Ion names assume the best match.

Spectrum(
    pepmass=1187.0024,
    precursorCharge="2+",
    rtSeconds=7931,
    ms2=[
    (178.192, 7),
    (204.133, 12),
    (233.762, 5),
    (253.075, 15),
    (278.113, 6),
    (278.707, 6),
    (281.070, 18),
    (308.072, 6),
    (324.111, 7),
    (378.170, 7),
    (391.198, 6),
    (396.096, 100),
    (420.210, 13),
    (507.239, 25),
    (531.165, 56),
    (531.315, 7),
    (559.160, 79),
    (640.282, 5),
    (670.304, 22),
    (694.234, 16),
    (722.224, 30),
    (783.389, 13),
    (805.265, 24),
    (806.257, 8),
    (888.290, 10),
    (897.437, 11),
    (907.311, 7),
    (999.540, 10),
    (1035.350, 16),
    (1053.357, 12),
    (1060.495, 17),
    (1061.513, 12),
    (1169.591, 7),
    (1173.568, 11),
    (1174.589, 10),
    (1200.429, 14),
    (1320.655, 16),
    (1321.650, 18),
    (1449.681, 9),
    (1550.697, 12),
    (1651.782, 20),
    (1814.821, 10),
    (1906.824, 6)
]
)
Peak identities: 204.133 y2 +GK; 420.210 y4 +SE; 507.239 y5 +S; 670.304 y6 +Y; 783.389 y7 +L; 897.437 y8 +N; 1060.495 y9 +Y; 1173.568 y10 +L; 1320.655 y11 +F; 1449.681 y12 +E; 1651.782 y14 +TT; 281.070 b2 +C[Pyro-carbamidomethyl]H; 396.096 b3 +D; 559.160 b4 +Y; 722.224 b5 +Y; 1053.357 b8 +TTE; 1200.429 b9 +F; 805.265 b6-H2O; 1035.350 b8-H2O; 253.075 a2; 531.165 a4; 278.113 internal-YN; 391.198 internal-LYN; 1321.650 y11 iso1
Likeliest peptide: C[Pyro-carbamidomethyl]HDYYTTEFLYNLYSSEGK (0.75)

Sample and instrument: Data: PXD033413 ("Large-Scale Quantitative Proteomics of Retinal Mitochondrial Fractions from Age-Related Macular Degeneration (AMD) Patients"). Origin (species): Homo sapiens. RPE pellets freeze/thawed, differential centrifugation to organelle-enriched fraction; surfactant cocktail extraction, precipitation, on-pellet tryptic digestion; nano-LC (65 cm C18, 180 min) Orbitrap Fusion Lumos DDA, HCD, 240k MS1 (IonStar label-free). Sample details: material: retinal pigment epithelium, organelle-enriched fraction; clinical group: no AMD (Minnesota Grading System stage 1). Digest: trypsin. Source instrument: Orbitrap Fusion Lumos.